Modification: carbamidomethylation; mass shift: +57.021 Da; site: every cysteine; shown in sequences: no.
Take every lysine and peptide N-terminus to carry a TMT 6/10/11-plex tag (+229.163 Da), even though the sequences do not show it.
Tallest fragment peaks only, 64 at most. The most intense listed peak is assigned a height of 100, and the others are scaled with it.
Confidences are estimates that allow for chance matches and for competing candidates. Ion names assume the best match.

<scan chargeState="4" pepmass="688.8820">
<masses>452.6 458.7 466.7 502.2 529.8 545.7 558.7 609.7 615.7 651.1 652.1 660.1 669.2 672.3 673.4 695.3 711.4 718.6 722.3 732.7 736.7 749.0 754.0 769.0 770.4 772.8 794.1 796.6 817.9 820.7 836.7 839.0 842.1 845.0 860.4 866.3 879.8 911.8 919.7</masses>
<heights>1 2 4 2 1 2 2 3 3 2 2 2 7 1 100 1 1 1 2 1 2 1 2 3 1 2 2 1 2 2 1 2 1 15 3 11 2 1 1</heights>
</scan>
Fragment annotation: no assignments
Shortlist:
1. SKQEASQM(+15.99)AAMAEKLAAQR	high
2. SKQEASQMAAM(+15.99)AEKLAAQR	very low
Localization is not certain.
Modifications: oxidation on M8 | Calculated monoisotopic mass: 2751.4980 Da | Precursor mass error: +0.3 ppm | Bond coverage: 0 of 18 | Protein: Heat shock protein homolog SSE1 (SSE1, P32589) | Position in protein: 655-673 | Order not fixed by the main ion series: S1-R19

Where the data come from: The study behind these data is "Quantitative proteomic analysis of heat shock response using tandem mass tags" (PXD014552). Sample origin: Saccharomyces cerevisiae. The sample: run type: fraction series; method: TMT 2-plex, multinotch SPS-MS3, Orbitrap Fusion; fraction: super-fraction 8. Low-resolution MS/MS; allow 0.5 m/z on fragment masses.